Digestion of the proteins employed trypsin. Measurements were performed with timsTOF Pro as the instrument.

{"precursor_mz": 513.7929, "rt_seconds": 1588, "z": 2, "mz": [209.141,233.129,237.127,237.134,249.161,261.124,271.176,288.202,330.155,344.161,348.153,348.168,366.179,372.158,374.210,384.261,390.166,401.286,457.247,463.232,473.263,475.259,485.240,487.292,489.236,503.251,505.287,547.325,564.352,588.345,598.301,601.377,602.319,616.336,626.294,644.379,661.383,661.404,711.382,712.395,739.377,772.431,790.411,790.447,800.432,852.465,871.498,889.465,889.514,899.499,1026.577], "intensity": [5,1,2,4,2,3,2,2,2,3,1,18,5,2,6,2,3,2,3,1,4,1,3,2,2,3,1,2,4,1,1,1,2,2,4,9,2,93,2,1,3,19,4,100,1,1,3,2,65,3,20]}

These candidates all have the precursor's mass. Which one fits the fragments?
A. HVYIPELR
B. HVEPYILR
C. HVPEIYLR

B. b and y ion matches: 6 for A, 12 for B and 8 for C.

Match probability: 0.99
Fragment ions: 209.141 -> a2; 233.129 -> int(PY-CO); 237.134 -> b2; 261.124 -> int(PY); 271.176 -> y2-NH3; 288.202 -> y2; 348.168 -> b3-H2O; 366.179 -> b3; 372.158 -> int(EPY-H2O); 374.210 -> int(PYI); 384.261 -> y3-NH3; 390.166 -> int(EPY); 401.286 -> y3; 463.232 -> b4; 487.292 -> int(PYIL); 489.236 -> int(VEPY); 503.251 -> int(EPYI); 547.325 -> y4-NH3; 564.352 -> y4; 598.301 -> a5; 626.294 -> b5; 644.379 -> y5-NH3; 661.404 -> y5; 711.382 -> a6; 739.377 -> b6; 772.431 -> y6-H2O; 790.447 -> y6; 852.465 -> b7; 871.498 -> y7-H2O; 889.514 -> y7; 1026.577 -> p